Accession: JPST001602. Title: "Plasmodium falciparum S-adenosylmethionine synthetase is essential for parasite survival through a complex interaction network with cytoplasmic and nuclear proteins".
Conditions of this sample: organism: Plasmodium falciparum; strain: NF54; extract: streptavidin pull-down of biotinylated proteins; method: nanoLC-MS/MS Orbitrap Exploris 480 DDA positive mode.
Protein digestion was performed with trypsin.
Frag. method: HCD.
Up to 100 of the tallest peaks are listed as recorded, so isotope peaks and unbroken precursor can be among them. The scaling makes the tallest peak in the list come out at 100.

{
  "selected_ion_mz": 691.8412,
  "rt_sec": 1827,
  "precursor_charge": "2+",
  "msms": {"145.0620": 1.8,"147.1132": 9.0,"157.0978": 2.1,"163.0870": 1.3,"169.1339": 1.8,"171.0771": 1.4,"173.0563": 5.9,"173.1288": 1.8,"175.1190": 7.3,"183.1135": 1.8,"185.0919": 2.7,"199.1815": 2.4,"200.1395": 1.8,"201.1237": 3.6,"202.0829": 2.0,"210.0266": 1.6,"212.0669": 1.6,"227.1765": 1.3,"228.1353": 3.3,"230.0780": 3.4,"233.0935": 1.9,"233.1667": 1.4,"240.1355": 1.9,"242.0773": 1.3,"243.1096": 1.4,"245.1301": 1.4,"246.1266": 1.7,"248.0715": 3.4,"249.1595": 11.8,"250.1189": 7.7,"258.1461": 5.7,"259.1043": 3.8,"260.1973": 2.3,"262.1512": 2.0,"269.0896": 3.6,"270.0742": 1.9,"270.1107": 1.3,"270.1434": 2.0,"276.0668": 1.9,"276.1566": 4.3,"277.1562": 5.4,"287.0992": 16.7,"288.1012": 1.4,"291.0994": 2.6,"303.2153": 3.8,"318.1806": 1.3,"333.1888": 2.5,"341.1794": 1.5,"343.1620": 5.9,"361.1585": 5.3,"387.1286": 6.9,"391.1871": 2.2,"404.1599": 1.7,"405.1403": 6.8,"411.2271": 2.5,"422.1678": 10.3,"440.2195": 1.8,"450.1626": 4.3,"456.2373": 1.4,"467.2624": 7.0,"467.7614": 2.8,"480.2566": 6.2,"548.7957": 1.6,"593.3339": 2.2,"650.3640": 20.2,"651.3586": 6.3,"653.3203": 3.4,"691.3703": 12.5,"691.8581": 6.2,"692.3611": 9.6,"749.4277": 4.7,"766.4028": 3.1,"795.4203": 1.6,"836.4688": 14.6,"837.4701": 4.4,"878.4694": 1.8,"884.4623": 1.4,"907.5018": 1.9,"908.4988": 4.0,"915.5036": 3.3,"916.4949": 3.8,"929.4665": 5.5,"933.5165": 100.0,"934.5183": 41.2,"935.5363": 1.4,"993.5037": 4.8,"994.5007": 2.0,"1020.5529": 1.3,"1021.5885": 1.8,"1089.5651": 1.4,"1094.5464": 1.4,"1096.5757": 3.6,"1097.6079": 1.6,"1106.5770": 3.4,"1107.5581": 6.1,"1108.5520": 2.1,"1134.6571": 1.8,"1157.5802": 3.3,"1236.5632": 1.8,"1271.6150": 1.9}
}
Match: GDNYPSVGIFASR
Conf.: 0.99
PTMs: none | Calculated mass: 1381.6626 Da | Error: +3.8 ppm | Matched intensity: 56% | Observed mass: 1381.668 Da
Marked peaks: 933.52: y9, 934.52: y9+i, 650.36: y6, 287.10: b3, 836.47: y8, 422.17: a4, 175.12: y1, 467.26: y9^2, 480.26: y4, 173.06: b2, 749.43: y7, 837.47: y8+i, 450.16: b4, 916.49: y9-NH3, 259.10: a3, 269.09: b3-H2O, 1096.58: y10, 230.08: internal DN, 915.50: y9-H2O, 467.76: y9^2+i, 185.09: internal PS, 333.19: y3, 157.10: internal VG, 262.15: y2, 202.08: internal DN-CO, 270.07: b3-NH3, 145.06: a2, 548.80: y10^2, 288.10: b3+i, 318.18: internal GIF